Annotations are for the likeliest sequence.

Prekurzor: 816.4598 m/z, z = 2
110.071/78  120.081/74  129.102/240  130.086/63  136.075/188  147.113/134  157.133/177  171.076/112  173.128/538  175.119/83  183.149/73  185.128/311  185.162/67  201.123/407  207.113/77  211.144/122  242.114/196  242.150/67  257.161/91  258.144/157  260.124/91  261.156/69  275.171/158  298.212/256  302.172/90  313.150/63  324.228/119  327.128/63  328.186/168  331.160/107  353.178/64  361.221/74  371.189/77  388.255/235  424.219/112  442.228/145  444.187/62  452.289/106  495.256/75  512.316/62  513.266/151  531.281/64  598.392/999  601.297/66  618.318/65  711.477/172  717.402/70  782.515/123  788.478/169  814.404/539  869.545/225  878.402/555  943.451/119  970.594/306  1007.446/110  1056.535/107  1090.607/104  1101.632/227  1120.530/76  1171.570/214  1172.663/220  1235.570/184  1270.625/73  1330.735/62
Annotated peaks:
ion	m/z
y5	598.392
a2	173.128
b2	201.123
y9	970.594
y1-H2O	129.102
y3	388.255
y10	1101.632
y8	869.545
y11	1172.663
int TSA-H2O	242.114
y6	711.477
y2	275.171
y2-NH3	258.144
b6-H2O	513.266
b5-H2O	442.228
y1	147.113
y7	782.515
int LP	211.144
int LPI	324.228
int TSAA	331.160
int PIIQ	452.289
int TSA	260.124
y2-H2O	257.161
b3	302.172
b4-H2O	371.189
int LP-CO	183.149
int IQ	242.150
b6	531.281
y1-NH3	130.086
y13	1330.735
Hits:
  TVTSAAMTSALPIIQK	0.90
Formula: C71H126N18O23S | Precursor error: +5.3 ppm | Explained intensity: 55% | Bond coverage: 12 of 15 | Protein match: Perilipin-2 (Plin2, P43883) | Residues: 56-71 | Species: Mus musculus | Precursor neutral mass: 1630.905 Da | Order not shown by the fragments: T1-V2, S4-A5, P12-I13
Likely interfering peptide: AILVDLEPGTM(ox)DSVR (2+, m/z 816.42): y1 175.119, b2 185.128, b3 298.212, y3 361.221, y8 878.402, y9 1007.446, y10 1120.530

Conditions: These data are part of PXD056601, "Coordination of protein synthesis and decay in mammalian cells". Sample: Mus musculus. Protein cleavage by trypsin. Fragment spectra were generated by HCD and measured on Orbitrap Exploris 480.